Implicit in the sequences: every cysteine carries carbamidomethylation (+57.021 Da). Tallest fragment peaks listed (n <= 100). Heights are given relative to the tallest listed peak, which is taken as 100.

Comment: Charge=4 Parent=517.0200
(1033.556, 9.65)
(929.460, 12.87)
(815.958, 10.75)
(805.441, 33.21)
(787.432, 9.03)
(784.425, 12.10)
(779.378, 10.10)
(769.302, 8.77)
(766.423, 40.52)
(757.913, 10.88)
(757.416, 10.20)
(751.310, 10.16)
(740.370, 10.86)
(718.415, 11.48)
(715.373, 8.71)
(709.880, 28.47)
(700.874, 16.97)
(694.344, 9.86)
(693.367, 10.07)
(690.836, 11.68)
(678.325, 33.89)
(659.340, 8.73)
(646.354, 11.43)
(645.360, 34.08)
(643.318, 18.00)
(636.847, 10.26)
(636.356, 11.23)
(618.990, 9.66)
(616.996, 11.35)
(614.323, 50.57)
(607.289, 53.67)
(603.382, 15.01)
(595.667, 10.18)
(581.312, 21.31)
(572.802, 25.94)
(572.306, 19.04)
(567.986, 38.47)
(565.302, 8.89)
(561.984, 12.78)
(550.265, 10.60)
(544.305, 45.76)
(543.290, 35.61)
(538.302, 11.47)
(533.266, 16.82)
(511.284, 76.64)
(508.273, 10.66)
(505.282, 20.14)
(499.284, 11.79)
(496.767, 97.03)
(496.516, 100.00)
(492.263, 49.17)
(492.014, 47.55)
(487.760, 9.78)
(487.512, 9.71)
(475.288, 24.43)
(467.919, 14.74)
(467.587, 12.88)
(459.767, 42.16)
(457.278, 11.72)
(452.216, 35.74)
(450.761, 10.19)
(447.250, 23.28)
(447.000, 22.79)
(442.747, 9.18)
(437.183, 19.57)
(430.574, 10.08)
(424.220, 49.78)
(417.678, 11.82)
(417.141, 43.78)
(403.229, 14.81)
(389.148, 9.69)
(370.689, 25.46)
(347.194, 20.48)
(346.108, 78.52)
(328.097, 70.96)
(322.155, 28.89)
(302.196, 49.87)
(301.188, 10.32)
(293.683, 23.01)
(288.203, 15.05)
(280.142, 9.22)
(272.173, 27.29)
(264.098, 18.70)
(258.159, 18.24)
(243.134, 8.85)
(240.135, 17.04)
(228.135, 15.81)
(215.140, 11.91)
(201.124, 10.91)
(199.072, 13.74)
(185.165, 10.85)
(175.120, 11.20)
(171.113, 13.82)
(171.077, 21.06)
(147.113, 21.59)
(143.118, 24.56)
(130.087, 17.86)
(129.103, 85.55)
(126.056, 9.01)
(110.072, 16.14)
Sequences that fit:
#1 ESM[Oxidation]AVLEKQDISDKKAEK	almost certain, 99%
Formula: C86H149N23O33S; Theoretical neutral mass: 2064.0409 Da; Error: +4.8 ppm; Intensity explained: 42%; Protein match: Calcium-binding protein 39 (CAB39, Q9Y376); Location: 21-38; Neutral mass: 2064.051 Da
Annotated peaks:
- 129.103: y1-H2O
- 130.087: y1-NH3
- 147.113: y1
- 199.072: b2-H2O
- 293.683: y5-NH3++
- 302.196: y5++
- 346.108: b3-H2O
- 347.194: y3
- 403.229: y7++
- 417.141: b4-H2O
- 430.574: y11+++
- 450.761: y8-H2O++
- 457.278: y4-H2O
- 459.767: y8++
- 475.288: y4
- 508.273: y9-H2O++
- 511.284: y13+++
- 544.305: y14+++
- 567.986: y15+++
- 572.306: y10-H2O++
- 572.802: y10-NH3++
- 581.312: y10++
- 603.382: y5
- 616.996: y16+++
- 636.356: y11-H2O++
- 636.847: y11-NH3++
- 645.360: y11++
- 700.874: y12-H2O++
- 709.880: y12++
- 718.415: y6
- 757.416: y13-H2O++
- 757.913: y13-NH3++
- 766.423: y13++
- 787.432: y7-H2O
- 805.441: y7
- 815.958: y14++
- 1033.556: y9

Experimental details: In terms of species, the sample is from Homo sapiens. Digestion was done with trypsin. Fragmentation used: HCD.